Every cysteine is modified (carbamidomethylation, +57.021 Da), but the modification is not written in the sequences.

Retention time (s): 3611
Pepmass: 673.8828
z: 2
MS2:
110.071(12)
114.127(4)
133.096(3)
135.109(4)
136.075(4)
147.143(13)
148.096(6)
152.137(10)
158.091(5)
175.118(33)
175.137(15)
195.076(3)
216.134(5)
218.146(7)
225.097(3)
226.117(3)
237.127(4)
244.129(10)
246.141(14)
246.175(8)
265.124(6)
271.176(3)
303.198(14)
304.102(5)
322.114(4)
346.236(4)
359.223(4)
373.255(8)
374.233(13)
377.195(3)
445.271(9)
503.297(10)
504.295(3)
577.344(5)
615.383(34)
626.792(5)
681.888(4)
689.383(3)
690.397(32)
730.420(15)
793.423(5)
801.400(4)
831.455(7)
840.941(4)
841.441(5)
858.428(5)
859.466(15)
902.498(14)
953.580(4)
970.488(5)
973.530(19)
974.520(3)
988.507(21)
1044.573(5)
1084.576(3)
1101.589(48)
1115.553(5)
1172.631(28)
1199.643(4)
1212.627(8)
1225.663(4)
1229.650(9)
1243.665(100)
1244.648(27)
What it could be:
1. [Dimethyl:2H(4)]-AAAGAAATDLEVVR: very likely
PTMs: a deuterated dimethyl label on the N-terminus
Bond coverage: 11 of 13
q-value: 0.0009
Protein: GPI-anchor transamidase component PIGS (Pigs, Q6PD26)
Precursor neutral mass: 1345.751 Da
Ion assignments:
y1 175.12
y3 373.26
y5 615.38
y6 730.42
y7 831.46
y8 902.50
y9 973.53
y10 1044.57
y11 1101.59
y13 1243.67
b2 175.14
b3 246.18
b4 303.20
b5 374.23
b6 445.27
b11 974.52
b13 1172.63
y1-NH3 158.09
y11-NH3 1084.58
y13-H2O 1225.66
a2 147.14
a5 346.24
int AAT-H2O 226.12
int AAT 244.13

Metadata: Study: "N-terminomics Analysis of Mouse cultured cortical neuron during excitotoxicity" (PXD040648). Species sampled: Mus musculus. The study asks which neuronal proteins are proteolytically processed during glutamate-induced excitotoxicity, using N-terminomics (TAILS) on cultured mouse cortical neurons. Untreated neurons and neurons treated with 100 µM glutamate, with or without 20 µM calpeptin, for 30 or 240 min were differentially dimethyl-labelled and combined 1:1, in three biological replicates. These runs appear to be fractions of a calpeptin plus glutamate, 240 min, replicate 3 mix. The sample: strain: C57BL/6; material: primary cortical neurons (embryonic, 7 days in vitro); medium: neurobasal medium with B27; extract: N-terminal peptide enrichment (TAILS); fraction: fraction 1. Protein cleavage by trypsin. The instrument in this experiment was LTQ Orbitrap; ions were fragmented by HCD.